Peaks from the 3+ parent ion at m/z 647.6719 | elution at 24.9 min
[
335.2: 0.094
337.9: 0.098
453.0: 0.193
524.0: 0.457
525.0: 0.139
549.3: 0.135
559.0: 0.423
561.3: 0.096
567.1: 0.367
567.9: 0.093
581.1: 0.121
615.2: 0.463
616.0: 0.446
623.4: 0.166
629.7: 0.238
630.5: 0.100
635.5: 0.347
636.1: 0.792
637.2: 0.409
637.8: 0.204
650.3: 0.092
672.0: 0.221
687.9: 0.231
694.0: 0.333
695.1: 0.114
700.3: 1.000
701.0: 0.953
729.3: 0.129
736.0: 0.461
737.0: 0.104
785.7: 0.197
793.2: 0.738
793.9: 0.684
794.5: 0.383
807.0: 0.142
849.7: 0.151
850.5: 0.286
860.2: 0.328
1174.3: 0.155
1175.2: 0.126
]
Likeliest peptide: ELIDAGLLHDDVTTIMGK
Chance of being right: 65%
Alternative assignments: ELLDAGLLHDDVTTIMGK (confidence 35%)
I/L variants: identical fragment masses.
Observed mass: 1939.994 Da
Identified fragments, assuming the first:
ion	m/z
y3	335.2
y5	549.3
y10^2	559.0
y16^3	567.1
y11^2	615.2
y6	650.3
y12^2	672.0
b13-18^2	687.9
y13^2	700.3
y14^2	736.0
y15^2	793.2

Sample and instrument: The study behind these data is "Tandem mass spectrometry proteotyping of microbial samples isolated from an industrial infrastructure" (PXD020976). The protease here was trypsin. Instrument used: LTQ Orbitrap. Expect fragment mass errors of up to 0.5 m/z.